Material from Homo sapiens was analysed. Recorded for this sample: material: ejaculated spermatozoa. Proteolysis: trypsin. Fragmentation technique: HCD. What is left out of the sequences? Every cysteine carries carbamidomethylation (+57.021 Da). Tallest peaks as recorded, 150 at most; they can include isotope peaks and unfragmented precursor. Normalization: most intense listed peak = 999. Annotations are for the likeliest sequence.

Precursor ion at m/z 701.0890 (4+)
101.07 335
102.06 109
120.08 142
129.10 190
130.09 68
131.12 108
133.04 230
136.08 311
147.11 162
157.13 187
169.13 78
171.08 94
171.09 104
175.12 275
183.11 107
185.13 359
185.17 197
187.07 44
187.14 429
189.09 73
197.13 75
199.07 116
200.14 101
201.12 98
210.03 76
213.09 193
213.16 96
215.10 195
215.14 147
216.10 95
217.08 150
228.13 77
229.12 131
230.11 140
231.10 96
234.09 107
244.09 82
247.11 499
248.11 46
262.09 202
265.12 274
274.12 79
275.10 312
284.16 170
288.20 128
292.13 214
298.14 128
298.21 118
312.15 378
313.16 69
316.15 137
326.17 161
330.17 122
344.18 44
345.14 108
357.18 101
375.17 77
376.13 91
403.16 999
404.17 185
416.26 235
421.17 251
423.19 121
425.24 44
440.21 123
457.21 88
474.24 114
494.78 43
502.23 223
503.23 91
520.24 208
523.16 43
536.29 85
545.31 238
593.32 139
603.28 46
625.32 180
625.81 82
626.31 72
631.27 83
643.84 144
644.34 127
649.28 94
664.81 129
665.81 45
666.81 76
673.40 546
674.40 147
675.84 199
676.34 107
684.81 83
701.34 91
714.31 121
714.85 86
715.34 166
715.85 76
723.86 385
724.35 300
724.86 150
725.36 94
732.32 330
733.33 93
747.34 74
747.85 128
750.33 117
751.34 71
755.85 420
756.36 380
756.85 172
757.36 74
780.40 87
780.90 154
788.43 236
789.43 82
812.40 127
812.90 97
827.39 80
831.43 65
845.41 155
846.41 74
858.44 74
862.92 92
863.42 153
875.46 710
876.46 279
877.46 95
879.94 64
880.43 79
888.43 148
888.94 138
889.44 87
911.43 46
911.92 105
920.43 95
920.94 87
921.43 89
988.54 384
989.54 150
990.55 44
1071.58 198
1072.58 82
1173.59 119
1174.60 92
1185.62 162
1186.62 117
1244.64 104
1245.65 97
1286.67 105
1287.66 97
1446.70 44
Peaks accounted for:
101.07	immonium Q
102.06	a1
133.04	immonium C(cam)
136.08	immonium Y
175.12	y1
183.11	internal LS-H2O
185.17	internal IV-CO
187.14	internal TI-CO
189.09	internal DT-CO
197.13	internal TI-H2O
199.07	internal DT-H2O
200.14	internal QV-CO
201.12	internal LS
213.09	internal ET-H2O
213.16	internal IV
215.10	internal VD
215.14	internal TI
216.10	internal TN
217.08	internal DT
228.13	internal QV
229.12	internal VE
231.10	internal ET
234.09	internal CT-CO
262.09	internal CT
265.12	a2
274.12	internal LC
275.10	b2-H2O
288.20	y2
292.13	internal YQ
298.14	internal VDT-H2O
312.15	internal VET-H2O
313.16	internal VET-H2O M+1
316.15	internal VDT
326.17	internal ETI-H2O
330.17	internal VET
344.18	internal ETI
357.18	internal QVE
375.17	internal TLC
376.13	internal CTN
403.16	b3-H2O
404.17	b3-H2O M+1
416.26	y3
421.17	b3
494.78	y8++
502.23	b4-H2O
520.24	b4
523.16	internal CTNM[Oxidation]
545.31	y4
593.32	y10-CH4SO++
625.32	y10++
625.81	y10++ M+1
626.31	y10++ M+2
631.27	b5-H2O
643.84	y11-CH4SO++
644.34	y11-CH4SO++ M+1
649.28	b5
673.40	y5
674.40	y5 M+1
675.84	y11++
676.34	y11++ M+1
723.86	y12-CH4SO++
724.35	y12-CH4SO++ M+1
724.86	y12-CH4SO++ M+2
725.36	y12-CH4SO++ M+3
732.32	b6-H2O
733.33	b6-H2O M+1
747.34	y12-NH3++
747.85	y12-NH3++ M+1
750.33	b6
751.34	b6 M+1
755.85	y12++
756.36	y12++ M+1
756.85	y12++ M+2
757.36	y12++ M+3
780.40	y13-CH4SO++
780.90	y13-CH4SO++ M+1
788.43	y6
789.43	y6 M+1
812.40	y13++
812.90	y13++ M+1
845.41	b7-H2O
846.41	b7-H2O M+1
858.44	y7-NH3
862.92	y14++
863.42	b7
875.46	y7
876.46	y7 M+1
877.46	y7 M+2
888.43	y15-CH4SO++
911.43	y15-H2O++
911.92	y15-NH3++
920.43	y15++
920.94	y15++ M+1
921.43	y15++ M+2
988.54	y8
1071.58	y9-CH4SO
1072.58	y9-CH4SO M+1
1185.62	y10-CH4SO
1186.62	y10-CH4SO M+1
1286.67	y11-CH4SO
1287.66	y11-CH4SO M+1
1446.70	y12-CH4SO
First choice: EYQVETIVDTLCTNM[Oxidation]LSDKEQLR, firm
Error: +0.4 ppm
Intensity explained: 76%
Bond coverage: 19 of 22
Taxon: Homo sapiens
Measured neutral mass: 2800.327 Da
Stretches of unproven order: E1-Q3, N14-M15